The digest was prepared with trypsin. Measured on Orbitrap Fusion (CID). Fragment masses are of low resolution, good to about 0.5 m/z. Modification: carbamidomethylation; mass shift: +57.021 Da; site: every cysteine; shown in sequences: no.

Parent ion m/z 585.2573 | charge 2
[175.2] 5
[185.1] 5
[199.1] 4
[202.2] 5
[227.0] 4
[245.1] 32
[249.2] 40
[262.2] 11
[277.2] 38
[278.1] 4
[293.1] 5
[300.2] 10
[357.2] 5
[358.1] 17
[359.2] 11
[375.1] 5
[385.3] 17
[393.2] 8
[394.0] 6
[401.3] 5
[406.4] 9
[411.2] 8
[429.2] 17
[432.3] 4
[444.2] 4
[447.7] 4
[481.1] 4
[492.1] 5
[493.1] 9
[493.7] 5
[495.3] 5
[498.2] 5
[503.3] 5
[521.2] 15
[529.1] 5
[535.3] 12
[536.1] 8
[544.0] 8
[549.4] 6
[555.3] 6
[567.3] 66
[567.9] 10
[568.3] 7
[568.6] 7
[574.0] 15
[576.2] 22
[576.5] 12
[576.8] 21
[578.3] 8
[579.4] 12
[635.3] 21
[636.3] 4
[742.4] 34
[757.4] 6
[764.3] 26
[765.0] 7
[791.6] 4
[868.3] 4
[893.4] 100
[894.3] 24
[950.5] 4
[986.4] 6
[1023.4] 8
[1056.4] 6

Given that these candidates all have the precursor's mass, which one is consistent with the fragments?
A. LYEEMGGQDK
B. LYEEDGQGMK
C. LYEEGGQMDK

C fits best. For the b and y ions, the match counts are 11 for A, 10 for B and 13 for C.

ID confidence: firm
Peak identities: {"249.2": "a2", "262.2": "y2", "277.2": "b2", "393.2": "y3", "406.4": "b3", "503.3": "y4-H2O", "521.2": "y4", "535.3": "b4", "576.2": "precursor-H2O^2+", "578.3": "y5", "635.3": "y6", "636.3": "y6 M+1", "764.3": "y7", "893.4": "y8", "894.3": "y8 M+1", "1023.4": "b9", "1056.4": "y9"}